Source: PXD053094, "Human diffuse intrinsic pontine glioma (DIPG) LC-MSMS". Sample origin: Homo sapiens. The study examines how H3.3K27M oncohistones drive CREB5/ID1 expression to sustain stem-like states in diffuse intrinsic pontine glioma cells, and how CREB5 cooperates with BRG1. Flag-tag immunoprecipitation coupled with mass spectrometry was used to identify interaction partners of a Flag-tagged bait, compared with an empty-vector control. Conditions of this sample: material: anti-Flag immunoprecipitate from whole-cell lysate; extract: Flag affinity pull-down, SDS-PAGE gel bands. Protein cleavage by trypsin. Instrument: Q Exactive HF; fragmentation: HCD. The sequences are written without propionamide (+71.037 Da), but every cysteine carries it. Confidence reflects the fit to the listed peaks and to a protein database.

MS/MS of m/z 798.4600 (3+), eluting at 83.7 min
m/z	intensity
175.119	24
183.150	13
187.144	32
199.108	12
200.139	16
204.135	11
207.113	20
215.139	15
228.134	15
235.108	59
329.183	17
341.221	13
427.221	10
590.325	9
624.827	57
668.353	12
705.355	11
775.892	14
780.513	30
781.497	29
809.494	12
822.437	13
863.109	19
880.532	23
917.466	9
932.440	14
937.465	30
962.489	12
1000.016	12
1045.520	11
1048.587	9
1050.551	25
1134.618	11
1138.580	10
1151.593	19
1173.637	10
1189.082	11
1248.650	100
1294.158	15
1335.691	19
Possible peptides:
1. LSEPKPIFFNLNIAAAKPTPPK, probability 60%
2. another sequence or form, probability 40%
Ion assignments:
175.119	24	n/a
183.150	13	n/a
187.144	32	n/a
199.108	12	n/a
200.139	16	n/a
204.135	11	n/a
207.113	20	n/a
215.139	15	n/a
228.134	15	n/a
235.108	59	n/a
329.183	17	n/a
341.221	13	y3
427.221	10	b4
590.325	9	n/a
624.827	57	n/a
668.353	12	n/a
705.355	11	n/a
775.892	14	n/a
780.513	30	n/a
781.497	29	n/a
809.494	12	y8
822.437	13	n/a
863.109	19	n/a
880.532	23	y9
917.466	9	n/a
932.440	14	n/a
937.465	30	n/a
962.489	12	n/a
1000.016	12	n/a
1045.520	11	n/a
1048.587	9	n/a
1050.551	25	n/a
1134.618	11	n/a
1138.580	10	n/a
1151.593	19	n/a
1173.637	10	b10
1189.082	11	n/a
1248.650	100	n/a
1294.158	15	n/a
1335.691	19	n/a